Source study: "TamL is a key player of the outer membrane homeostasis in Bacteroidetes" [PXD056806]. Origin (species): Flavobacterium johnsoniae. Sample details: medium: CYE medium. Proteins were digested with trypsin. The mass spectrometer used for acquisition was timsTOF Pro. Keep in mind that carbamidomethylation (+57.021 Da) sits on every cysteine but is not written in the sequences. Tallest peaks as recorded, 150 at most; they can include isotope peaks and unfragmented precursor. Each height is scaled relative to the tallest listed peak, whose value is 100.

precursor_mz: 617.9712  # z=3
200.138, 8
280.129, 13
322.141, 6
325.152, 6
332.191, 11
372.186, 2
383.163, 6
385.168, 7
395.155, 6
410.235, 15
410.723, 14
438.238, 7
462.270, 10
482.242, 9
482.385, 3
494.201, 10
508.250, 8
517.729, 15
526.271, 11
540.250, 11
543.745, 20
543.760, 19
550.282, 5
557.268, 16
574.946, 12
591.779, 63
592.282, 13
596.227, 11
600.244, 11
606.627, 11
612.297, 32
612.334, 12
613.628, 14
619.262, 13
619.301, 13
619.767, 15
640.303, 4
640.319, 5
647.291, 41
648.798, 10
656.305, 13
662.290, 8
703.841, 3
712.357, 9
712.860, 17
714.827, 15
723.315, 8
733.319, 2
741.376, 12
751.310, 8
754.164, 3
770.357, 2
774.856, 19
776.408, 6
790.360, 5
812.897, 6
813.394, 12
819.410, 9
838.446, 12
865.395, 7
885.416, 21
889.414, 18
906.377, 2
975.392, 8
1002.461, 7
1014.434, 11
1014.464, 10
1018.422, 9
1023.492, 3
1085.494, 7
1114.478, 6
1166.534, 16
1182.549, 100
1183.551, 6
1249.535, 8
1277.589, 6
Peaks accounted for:
ion	m/z
y5	640.319
y6	741.376
y8	885.416
y9	1014.464
y10	1085.494
y11	1182.549
y11++	591.779
y13++	712.357
y15++	812.897
b8	838.446
y3-NH3	372.186
y12-NH3++	647.291
y13-NH3++	703.841
a2	200.138
parent-NH3+++	612.297
y11++ iso1	592.282
y15++ iso1	813.394
y11 iso1	1183.551
Potential peptides: {"NLSNLQPAEGSTHNQNK": 0.98}
Chemical formula: C75H122N26O29
Calculated mass: 1850.8871 Da
Intensity explained: 39%
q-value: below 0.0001
Source protein: Large ribosomal subunit protein uL15 (rplO, A5FN02)
Protein's organism: Flavobacterium johnsoniae
Neutral mass: 1850.892 Da
Residues whose order the peaks leave open: N1-L2, S3-N4, L5-Q6, G10-S11, H13-K17